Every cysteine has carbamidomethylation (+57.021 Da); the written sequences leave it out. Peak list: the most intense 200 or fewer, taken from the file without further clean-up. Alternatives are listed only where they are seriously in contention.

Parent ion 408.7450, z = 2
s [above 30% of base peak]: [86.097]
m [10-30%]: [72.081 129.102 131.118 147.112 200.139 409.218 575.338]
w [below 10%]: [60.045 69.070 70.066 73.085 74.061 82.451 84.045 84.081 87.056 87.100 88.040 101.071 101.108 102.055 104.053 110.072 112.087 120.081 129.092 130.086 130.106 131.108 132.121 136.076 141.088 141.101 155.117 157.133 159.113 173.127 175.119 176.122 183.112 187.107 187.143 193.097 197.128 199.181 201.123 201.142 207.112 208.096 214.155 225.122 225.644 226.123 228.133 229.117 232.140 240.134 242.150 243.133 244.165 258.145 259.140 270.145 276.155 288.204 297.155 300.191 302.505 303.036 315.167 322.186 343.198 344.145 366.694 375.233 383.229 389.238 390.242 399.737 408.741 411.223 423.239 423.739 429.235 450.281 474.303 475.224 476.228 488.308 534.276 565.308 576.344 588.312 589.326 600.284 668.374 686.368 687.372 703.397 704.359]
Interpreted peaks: 60.045 (imm(S)); 72.081 (imm(V)); 73.085 (imm(V) isotope); 84.045 (imm(E-H2O)); 84.081 (imm(K-NH3)); 86.097 (imm(L/I)); 87.100 (imm(L/I) isotope); 101.071 (imm(Q)); 101.108 (imm(K)); 102.055 (imm(E)); 129.102 (y1-H2O); 130.086 (y1-NH3); 130.106 (y1-H2O isotope); 147.112 (y1); 159.113 (internal SV-CO); 187.107 (internal SV); 214.155 (a2); 225.122 (b2-NH3); 226.123 (b2-NH3 isotope); 242.150 (b2); 243.133 (internal IE); 258.145 (y2-H2O); 276.155 (y2); 297.155 (internal QSV-H2O); 300.191 (internal SVI); 315.167 (internal QSV); 343.198 (y6-H2O++); 389.238 (y3); 390.242 (y3 isotope); 399.737 (prec-H2O++); 408.741 (prec++); 411.223 (b4-NH3); 429.235 (internal SVIE); 488.308 (y4); 575.338 (y5); 576.344 (y5 isotope); 686.368 (y6-NH3); 687.372 (y6-NH3 isotope); 703.397 (y6)
Interpretation: LQSVIEK
How sure: strong
Other contenders: LQSVLEK, very weak
Modifications: none; Precursor error: +0.2 ppm; Explained intensity: 59%; Cleavages seen: 6 of 6; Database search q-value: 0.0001; Residues whose order the peaks leave open: none
Looks chimeric with: IDDVVTR, charge 2, m/z 409.22; its peaks: 175.119 (y1); 229.117 (b2); 344.145 (b3); 375.233 (y3); 474.303 (y4); 589.326 (y5); 704.359 (y6)

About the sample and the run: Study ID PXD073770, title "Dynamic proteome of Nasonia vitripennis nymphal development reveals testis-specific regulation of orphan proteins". The origin of the sample is Nasonia vitripennis. The proteins were cleaved with trypsin. Instrument = Q Exactive HF.